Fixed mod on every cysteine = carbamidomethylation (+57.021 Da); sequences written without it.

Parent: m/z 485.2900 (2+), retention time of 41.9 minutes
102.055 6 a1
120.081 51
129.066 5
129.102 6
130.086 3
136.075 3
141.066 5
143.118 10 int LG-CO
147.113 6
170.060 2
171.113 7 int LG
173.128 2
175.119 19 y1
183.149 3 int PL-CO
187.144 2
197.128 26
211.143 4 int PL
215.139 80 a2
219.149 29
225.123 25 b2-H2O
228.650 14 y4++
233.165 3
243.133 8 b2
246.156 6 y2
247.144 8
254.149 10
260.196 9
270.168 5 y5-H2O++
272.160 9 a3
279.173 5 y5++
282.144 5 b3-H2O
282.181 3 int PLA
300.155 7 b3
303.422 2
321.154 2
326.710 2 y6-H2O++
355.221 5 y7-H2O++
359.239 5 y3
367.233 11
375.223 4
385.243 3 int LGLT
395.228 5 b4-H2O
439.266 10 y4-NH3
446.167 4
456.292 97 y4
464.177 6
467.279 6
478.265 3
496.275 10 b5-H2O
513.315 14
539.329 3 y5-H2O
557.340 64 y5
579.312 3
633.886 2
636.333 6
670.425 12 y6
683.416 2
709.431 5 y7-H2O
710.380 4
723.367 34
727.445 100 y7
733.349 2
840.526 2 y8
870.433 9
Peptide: ELGLTPLAR - secure
Mods: none
Elemental formula: C43H76N12O13
Cleavages seen: 8 of 8
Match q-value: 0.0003
From protein: Probable beta-ketoacyl CoA thiolase FadA3 (fadA3, O53422)
Residues: 278-286
Organism: Mycobacterium tuberculosis
Probably co-isolated: VFSGGFDLK (2+, m/z 485.26): 147.113 y1, 247.144 b2, 260.196 y2, 375.223 y3, 579.312 y5, 636.333 y6, 723.367 y7, 870.433 y8

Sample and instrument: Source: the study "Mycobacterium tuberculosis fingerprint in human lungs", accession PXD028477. Species in the dataset: Homo sapiens and Mycobacterium tuberculosis H37Rv. Proof-of-concept study testing whether pulmonary tuberculosis can be diagnosed from exhaled breath condensate (EBC) by detecting Mycobacterium tuberculosis lipids, lipoarabinomannan and proteins. Label-free proteomics compared individual EBCs from smear-positive adult TB patients and culture- or smear-positive children with healthy adults, healthy children and adults with bacterial pneumonia, and followed some children during anti-TB treatment. Experimental condition: material: exhaled breath condensate; extract: total protein, trypsin digest. The digestion used trypsin. Instrument | Q Exactive HF-X.